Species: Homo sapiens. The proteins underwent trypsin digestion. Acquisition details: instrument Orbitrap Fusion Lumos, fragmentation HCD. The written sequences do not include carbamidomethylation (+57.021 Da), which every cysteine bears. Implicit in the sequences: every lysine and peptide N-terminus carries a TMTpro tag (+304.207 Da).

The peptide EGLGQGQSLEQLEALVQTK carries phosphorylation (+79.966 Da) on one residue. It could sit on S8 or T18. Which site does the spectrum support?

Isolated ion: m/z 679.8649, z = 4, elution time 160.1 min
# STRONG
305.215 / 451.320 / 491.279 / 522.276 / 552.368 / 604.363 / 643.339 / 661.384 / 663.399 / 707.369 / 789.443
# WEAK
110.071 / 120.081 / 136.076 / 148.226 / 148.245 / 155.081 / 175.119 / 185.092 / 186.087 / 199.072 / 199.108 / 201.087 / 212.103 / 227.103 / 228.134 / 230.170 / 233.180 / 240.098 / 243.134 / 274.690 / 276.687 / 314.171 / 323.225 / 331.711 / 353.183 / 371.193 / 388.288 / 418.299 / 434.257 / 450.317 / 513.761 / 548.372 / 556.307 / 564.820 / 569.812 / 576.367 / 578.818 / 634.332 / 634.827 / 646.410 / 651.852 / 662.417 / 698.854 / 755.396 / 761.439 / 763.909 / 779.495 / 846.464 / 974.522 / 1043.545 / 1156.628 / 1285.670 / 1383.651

The answer is S8, corresponding to EGLGQGQS(+79.97)LEQLEALVQTK. The ions y2++ at 276.687, y2 at 552.368 and y4 at 779.495 fit S8 and not T18.

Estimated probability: 99%
Peak labels:
GQ internal: 186.087
EA internal: 201.087
VQ internal: 228.134
LE internal: 243.134
y2++: 276.687
tag ion: 305.215
LEA internal: 314.171
y3-H2O++: 331.711
LEQ-H2O internal: 353.183
LEQ internal: 371.193
b1: 434.257
y1: 451.320
b2: 491.279
y2: 552.368
a3: 576.367
b3: 604.363
b4: 661.384
y3-H2O: 662.417
y3-NH3: 663.399
y4: 779.495
b5: 789.443
b6: 846.464
b7: 974.522
b8-H3PO4: 1043.545
b9-H3PO4: 1156.628
b10-H3PO4: 1285.670
b10: 1383.651